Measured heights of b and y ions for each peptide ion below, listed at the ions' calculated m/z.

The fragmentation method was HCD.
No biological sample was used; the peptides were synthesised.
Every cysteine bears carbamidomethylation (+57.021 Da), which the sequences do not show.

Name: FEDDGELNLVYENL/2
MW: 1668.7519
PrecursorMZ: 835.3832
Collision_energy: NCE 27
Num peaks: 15
132.102 13 y1+
246.145 100 y2+
277.118 15 b2+
375.187 27 y3+
507.172 13 b4+
538.251 54 y4+
564.194 5 b5+
637.319 14 y5+
693.236 18 b6+
750.403 6 y6+
806.320 17 b7+
920.363 27 b8+
1033.447 63 b9+
1132.516 70 b10+
1295.579 6 b11+

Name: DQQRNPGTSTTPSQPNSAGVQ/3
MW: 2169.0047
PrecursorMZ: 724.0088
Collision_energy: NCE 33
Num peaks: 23
147.076 100 y1+
244.093 11 b2+
246.145 9 y2+
303.166 3 y3+
370.178 6 b6++
372.151 2 b3+
398.688 2 b7++
449.212 8 b8++
461.235 2 y5+
528.253 7 b4+
543.252 2 b10++
642.295 21 b5+
642.302 21 b12++
672.331 13 y7+
739.348 5 b6+
796.370 7 b7+
897.417 9 b8+
984.474 10 y10+
1085.497 5 b10+
1085.522 5 y11+
1186.545 14 b11+
1186.570 14 y12+
1498.688 3 b14+

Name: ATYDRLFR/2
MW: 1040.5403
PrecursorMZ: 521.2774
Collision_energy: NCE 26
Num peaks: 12
173.092 12 b2+
175.119 33 y1+
296.190 100 y4++
322.187 6 y2+
353.703 2 y5++
435.235 2 y6++
435.271 3 y3+
485.759 5 y7++
591.373 2 y4+
607.283 5 b5+
720.367 6 b6+
867.436 32 b7+

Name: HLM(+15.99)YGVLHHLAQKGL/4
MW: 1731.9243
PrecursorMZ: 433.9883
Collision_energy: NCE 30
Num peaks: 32
132.102 12 y1+
189.123 9 y2+
199.596 18 b3++
251.150 100 b2+
281.128 4 b4++
301.843 2 y8+++
309.639 24 b5++
315.203 2 y6++
317.218 34 y3+
339.538 11 y9+++
372.561 3 y10+++
383.732 26 y7++
391.568 3 y11+++
398.186 90 b3+
445.277 11 y4+
452.262 67 y8++
508.804 61 y9++
516.314 26 y5+
552.774 10 b9++
558.338 30 y10++
561.249 30 b4+
586.849 29 y11++
618.270 43 b5+
629.398 19 y6+
644.835 2 b11++
668.380 6 y12++
708.864 2 b12++
717.339 12 b6+
766.457 37 y7+
830.423 4 b7+
903.516 7 y8+
967.482 4 b8+

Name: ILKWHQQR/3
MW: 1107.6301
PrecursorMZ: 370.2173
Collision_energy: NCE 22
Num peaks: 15
175.119 2 y1+
216.122 1 y3++
227.175 5 b2+
284.651 3 y4++
303.178 2 y2+
339.708 1 b5++
377.691 13 y5++
403.737 1 b6++
431.236 9 y3+
441.738 74 y6++
498.280 100 y7++
568.295 12 y4+
678.409 1 b5+
754.374 16 y5+
882.469 1 y6+

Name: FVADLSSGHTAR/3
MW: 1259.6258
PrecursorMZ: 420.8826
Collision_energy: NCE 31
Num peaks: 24
175.119 18 y1+
242.635 8 y4++
246.156 9 y2+
247.144 28 b2+
271.146 7 y5++
314.662 18 y6++
318.181 2 b3+
347.204 20 y3+
358.178 43 y7++
414.720 50 y8++
433.208 2 b4+
472.233 21 y9++
484.263 16 y4+
507.752 39 y10++
508.246 17 b10++
541.284 44 y5+
546.292 2 b5+
557.286 4 y11++
628.316 74 y6+
715.348 100 y7+
828.432 19 y8+
943.459 9 y9+
1014.496 2 y10+
1015.484 1 b10+

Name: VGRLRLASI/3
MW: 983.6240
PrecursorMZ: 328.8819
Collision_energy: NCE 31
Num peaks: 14
132.102 29 y1+
157.097 7 b2+
219.134 8 y2+
291.695 100 b5++
313.198 11 b3+
348.237 25 b6++
383.756 47 b7++
426.282 3 b4+
427.272 44 b8++
443.285 14 y8++
559.356 3 y5+
582.383 2 b5+
695.468 5 b6+
766.505 7 b7+

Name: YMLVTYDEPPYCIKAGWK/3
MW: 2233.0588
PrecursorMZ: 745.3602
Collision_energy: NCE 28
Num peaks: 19
147.113 10 y1+
295.111 72 b2+
333.192 2 y2+
408.195 40 b3+
461.251 2 y4+
507.264 6 b4+
589.346 4 y5+
610.318 100 y10++
674.840 10 y11++
702.430 4 y6+
732.353 17 y12++
813.885 28 y13++
862.460 11 y7+
864.409 67 y14++
913.943 34 y15++
970.485 32 y16++
1122.576 16 y9+
1219.629 50 y10+
1348.672 3 y11+

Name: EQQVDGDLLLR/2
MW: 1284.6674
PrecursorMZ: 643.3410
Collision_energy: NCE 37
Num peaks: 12
175.119 36 y1+
258.108 18 b2+
288.203 17 y2+
386.167 7 b3+
401.287 14 y3+
485.235 1 b4+
514.371 68 y4+
629.398 7 y5+
686.420 81 y6+
801.446 100 y7+
900.515 49 y8+
1028.573 28 y9+

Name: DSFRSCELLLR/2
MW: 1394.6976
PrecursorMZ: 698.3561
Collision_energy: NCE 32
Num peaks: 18
175.119 35 y1+
203.066 3 b2+
288.203 5 y2+
401.287 4 y3+
441.674 2 b7++
498.216 3 b8++
506.236 5 b4+
514.371 12 y4+
523.792 3 y8++
597.327 4 y9++
640.843 100 y10++
643.414 2 y5+
803.444 7 y6+
882.341 14 b7+
890.476 20 y7+
995.425 14 b8+
1108.509 15 b9+
1221.593 13 b10+

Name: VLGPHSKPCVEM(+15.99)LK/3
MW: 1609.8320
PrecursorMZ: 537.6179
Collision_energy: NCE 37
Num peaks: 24
147.113 71 y1+
213.160 60 b2+
260.197 31 y2+
270.181 13 b3+
407.232 28 y3+
446.717 40 y7++
504.293 4 b5+
510.764 8 y8++
536.275 22 y4+
554.280 22 y9++
591.325 35 b6+
602.811 9 b11++
622.810 70 y10++
635.343 17 y5+
671.336 25 y11++
676.328 6 b12++
699.847 71 y12++
719.420 12 b7+
756.389 20 y13++
795.374 23 y6+
892.427 100 y7+
1020.522 15 y8+
1107.554 35 y9+
1244.613 7 y10+

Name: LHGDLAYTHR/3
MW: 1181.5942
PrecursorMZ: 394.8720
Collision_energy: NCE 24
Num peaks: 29
156.593 6 y2++
175.119 18 y1+
207.116 15 y3++
212.103 1 b4++
251.150 33 b2+
268.645 1 b5++
288.648 28 y4++
304.164 2 b6++
308.172 2 b3+
312.178 34 y2+
324.167 8 y5++
380.709 12 y6++
385.695 1 b7++
413.226 100 y3+
423.199 28 b4+
436.219 1 b8++
438.222 2 y7++
466.733 30 y8++
504.749 1 b9++
535.262 26 y9++
536.283 45 b5+
576.289 81 y4+
607.320 55 b6+
647.326 21 y5+
760.410 3 y6+
770.383 6 b7+
871.431 1 b8+
875.437 1 y7+
932.458 2 y8+